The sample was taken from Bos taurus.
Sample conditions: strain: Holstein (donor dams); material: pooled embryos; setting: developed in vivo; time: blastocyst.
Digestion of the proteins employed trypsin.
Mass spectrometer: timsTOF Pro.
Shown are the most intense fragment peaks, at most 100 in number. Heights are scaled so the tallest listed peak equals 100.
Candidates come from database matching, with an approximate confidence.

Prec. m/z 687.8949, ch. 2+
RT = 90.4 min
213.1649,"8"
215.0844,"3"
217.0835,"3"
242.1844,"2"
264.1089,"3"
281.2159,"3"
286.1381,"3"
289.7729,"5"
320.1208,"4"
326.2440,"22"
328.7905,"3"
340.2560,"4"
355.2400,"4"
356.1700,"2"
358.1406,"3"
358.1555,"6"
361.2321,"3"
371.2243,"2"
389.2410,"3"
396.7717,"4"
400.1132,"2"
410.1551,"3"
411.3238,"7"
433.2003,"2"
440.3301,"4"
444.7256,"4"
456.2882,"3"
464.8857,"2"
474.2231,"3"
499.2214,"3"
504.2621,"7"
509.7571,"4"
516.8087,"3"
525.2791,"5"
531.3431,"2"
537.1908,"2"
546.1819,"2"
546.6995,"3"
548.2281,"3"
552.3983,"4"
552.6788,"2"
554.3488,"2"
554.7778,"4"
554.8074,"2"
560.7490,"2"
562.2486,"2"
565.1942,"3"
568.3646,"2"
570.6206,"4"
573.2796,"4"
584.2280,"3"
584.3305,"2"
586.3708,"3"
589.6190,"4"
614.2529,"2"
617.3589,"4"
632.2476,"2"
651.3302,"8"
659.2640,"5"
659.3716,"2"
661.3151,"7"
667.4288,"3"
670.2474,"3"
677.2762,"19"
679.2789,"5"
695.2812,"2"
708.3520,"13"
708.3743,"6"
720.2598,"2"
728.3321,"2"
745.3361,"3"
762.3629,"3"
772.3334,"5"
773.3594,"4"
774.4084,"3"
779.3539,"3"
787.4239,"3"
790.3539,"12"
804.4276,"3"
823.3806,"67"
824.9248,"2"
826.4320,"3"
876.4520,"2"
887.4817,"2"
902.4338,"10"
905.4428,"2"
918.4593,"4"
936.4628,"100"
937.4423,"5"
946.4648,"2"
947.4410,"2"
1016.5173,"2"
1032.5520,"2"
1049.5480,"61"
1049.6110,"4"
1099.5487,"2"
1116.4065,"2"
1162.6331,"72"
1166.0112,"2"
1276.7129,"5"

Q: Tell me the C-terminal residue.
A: K = lysine.

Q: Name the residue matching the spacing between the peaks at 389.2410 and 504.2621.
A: They sit 115.0211 apart, and that matches aspartate (D) (residue mass 115.0269).

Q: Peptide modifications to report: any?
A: No, none.

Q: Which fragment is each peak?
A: 389.2410: y3+ +ELK; 504.2621: y4+ +D; 651.3302: y5+ +F; 708.3520: y6+ +G; 823.3806: y7+ +D; 936.4628: y8+ +L; 1049.5480: y9+ +I; 525.2791: y9++; 1162.6331: y10+ +L; 326.2440: b3+ +VLL; 667.4288: b6+ +ILD; 242.1844: y2-H2O+; 371.2243: y3-H2O+; 918.4593: y8-H2O+; 286.1381: int LDG; 320.1208: int DGF; 340.2560: int LLI

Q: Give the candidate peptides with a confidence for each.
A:
- VLLILDGFDELK: high

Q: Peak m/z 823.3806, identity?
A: mz=823.3806; ion=y7+; description=the last 7 residues (DGFDELK), charge 1+